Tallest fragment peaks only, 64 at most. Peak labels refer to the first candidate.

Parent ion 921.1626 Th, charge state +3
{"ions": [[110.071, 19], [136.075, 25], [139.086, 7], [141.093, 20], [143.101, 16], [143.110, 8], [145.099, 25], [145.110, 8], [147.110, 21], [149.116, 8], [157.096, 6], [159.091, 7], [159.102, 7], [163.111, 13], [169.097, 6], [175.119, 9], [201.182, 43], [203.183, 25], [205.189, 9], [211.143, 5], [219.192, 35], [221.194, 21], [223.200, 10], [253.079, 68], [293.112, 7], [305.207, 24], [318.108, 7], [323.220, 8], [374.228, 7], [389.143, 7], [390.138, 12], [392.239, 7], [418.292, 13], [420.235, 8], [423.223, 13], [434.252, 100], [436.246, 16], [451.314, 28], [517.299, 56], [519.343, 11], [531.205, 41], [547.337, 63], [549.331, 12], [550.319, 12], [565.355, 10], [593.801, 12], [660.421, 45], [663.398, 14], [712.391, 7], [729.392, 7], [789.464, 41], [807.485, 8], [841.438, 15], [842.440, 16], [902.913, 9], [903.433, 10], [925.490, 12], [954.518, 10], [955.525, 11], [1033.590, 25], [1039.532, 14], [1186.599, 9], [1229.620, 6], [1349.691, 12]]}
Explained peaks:
- 451.314: y1 +K(itraq8)
- 1033.590: y6
- 517.299: y6++
- 1349.691: y9 +SND
- 392.239: b1 +(itraq8)-S
- 663.398: b4 +GTI
- 925.490: b6 +FD
- 1039.532: b7 +N
- 1186.599: b8 +F
Candidate: (itraq8)-SGTIFDNFLISNDPEEARK(itraq8)
Probability: 0.99
Mods: an iTRAQ 8-plex tag on the N-terminus and an iTRAQ 8-plex tag on K19; Elemental formula: C108[13C]14H193N31[15N]2O39; Calculated monoisotopic mass: 2760.4544 Da; Intensity explained: 15%; Bonds covered: 8 of 18; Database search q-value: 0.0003

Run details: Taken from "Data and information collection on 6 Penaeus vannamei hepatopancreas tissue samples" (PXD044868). The sample was taken from Penaeus vannamei. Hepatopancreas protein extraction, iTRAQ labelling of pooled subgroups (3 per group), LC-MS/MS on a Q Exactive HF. Recorded for this sample: material: hepatopancreas; treatment: white spot syndrome virus infection; time: 12 h post infection. The proteins underwent trypsin digestion. Note that the instrument was Q Exactive HF.